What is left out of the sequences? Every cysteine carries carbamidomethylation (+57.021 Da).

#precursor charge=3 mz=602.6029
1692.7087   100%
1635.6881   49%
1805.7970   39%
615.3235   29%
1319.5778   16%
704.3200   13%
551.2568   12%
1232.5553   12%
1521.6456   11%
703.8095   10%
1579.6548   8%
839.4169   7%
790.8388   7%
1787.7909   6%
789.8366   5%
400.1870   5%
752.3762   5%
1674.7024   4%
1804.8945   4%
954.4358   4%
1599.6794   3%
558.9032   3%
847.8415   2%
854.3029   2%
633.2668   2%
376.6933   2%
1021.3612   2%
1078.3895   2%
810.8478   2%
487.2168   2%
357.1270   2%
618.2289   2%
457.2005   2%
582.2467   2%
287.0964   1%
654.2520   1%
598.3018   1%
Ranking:
- LGGGDSSMFDSHPGSQAR (confident, 99%)
Modifications: none
Theoretical neutral mass: 1804.7799 Da
Precursor mass error: +3.9 ppm
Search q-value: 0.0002
Assigned peaks: 615.3235 -> y6, 752.3762 -> y7 +H, 376.6933 -> y7(2+), 839.4169 -> y8 +S, 954.4358 -> y9 +D, 551.2568 -> y10(2+) +F, 1232.5553 -> y11 +M, 1319.5778 -> y12 +S, 703.8095 -> y13(2+) +S, 1521.6456 -> y14 +D, 789.8366 -> y15(2+) +G, 1635.6881 -> y16 +G, 1692.7087 -> y17 +G, 400.1870 -> b5, 487.2168 -> b6 +S, 598.3018 -> y6-17, 1674.7024 -> y17-18, 1805.7970 -> precursor

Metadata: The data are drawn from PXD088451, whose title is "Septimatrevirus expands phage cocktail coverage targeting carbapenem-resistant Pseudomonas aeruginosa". The proteins were cleaved with trypsin. Measured on timsTOF HT.